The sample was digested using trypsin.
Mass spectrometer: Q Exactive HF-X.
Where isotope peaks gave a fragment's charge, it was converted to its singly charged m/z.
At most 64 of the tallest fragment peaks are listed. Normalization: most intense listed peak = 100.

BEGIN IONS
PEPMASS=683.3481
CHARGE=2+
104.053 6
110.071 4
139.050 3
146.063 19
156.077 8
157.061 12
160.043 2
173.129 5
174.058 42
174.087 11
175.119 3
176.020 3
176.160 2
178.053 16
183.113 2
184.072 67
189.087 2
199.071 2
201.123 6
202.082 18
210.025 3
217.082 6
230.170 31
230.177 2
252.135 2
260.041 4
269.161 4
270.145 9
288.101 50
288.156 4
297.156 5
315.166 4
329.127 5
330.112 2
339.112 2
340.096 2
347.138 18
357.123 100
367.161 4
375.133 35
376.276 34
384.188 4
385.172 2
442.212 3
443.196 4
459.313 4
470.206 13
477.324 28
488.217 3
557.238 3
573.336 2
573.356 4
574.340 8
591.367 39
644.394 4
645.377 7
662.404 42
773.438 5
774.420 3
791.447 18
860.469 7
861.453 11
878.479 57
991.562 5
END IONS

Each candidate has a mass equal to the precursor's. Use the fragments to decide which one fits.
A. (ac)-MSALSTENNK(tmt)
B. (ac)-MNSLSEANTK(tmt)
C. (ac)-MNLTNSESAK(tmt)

(ac)-MNSLSEANTK(tmt), labeled B.

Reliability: 0.99
Ions assigned:
mz,ion
357.123,b3-H2O
184.072,int(NS-H2O)
878.479,y6
288.101,b2
174.058,b1
662.404,y4
591.367,y3
375.133,b3
376.276,y1
230.170,cleaved tag
477.324,y2
146.063,a1
791.447,y5
347.138,a3
202.082,int(NS)
470.206,b4-H2O
861.453,y6-NH3
174.087,int(NS-CO)
270.145,int(SLS-H2O)
574.340,y3-NH3
860.469,y6-H2O
645.377,y4-NH3
201.123,int(SL)
104.053,M immonium
217.082,int(SE)
173.129,int(SL-CO)
991.562,y7
297.156,int(NSL-H2O)
773.438,y5-H2O
644.394,y4-H2O
459.313,y2-H2O
573.356,y3-H2O
288.156,int(SLS)
315.166,int(NSL)
557.238,b5-H2O
488.217,b4
774.420,y5-NH3
189.087,int(SE-CO)
183.113,int(SL-H2O)
199.071,int(SE-H2O)